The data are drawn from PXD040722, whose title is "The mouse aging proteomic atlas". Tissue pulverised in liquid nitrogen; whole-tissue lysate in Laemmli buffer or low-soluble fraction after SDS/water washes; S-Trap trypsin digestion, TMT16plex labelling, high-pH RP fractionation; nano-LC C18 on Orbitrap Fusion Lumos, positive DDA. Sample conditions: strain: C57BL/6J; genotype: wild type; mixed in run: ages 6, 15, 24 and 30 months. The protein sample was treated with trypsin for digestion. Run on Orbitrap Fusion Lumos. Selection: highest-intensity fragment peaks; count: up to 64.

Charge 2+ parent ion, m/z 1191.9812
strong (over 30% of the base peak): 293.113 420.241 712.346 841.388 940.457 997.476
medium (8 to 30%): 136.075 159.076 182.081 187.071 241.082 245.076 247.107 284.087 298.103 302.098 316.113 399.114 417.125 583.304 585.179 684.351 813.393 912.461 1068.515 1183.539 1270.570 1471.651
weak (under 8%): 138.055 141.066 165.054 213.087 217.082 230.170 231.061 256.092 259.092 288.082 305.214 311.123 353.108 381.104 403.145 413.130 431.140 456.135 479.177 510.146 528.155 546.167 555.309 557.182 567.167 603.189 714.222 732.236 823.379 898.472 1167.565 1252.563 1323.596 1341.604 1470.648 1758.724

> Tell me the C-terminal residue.
Tyrosine, written Y.

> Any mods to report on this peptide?
Yes, this peptide has a TMTpro tag on the N-terminus.

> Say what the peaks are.
y1 = 182.081, y2 = 311.123, b1 = 420.241, b2 = 583.304, b3 = 712.346, b4 = 841.388, b5 = 940.457, b6 = 997.476, b7 = 1068.515, b8 = 1183.539, b9 = 1270.570, b10 = 1341.604, b11 = 1470.648, y2-H2O = 293.113, y4-H2O = 479.177, b4-H2O = 823.379, b9-H2O = 1252.563, b10-H2O = 1323.596, a2 = 555.309, a3 = 684.351, a4 = 813.393, a5 = 912.461, internal SA-H2O = 141.066, internal SA = 159.076, internal AD = 187.071, internal DE-CO = 217.082, internal DD = 231.061, internal EE-H2O = 241.082, internal DE = 245.076, internal EE = 259.092, internal EGD-H2O = 284.087, internal GDD = 288.082, internal EGE-H2O = 298.103, internal EGD = 302.098, internal EGE = 316.113, internal DSAE = 403.145, internal EGDD = 417.125, internal DEGE = 431.140, Imm-Y = 136.075, intact tag = 305.214

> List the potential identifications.
#1 [TMTpro]-DYEEVGADSAEGDDEGEEY - 0.99

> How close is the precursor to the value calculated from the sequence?
Referenced to the computed m/z of 1191.9807, the error is +0.5 ppm.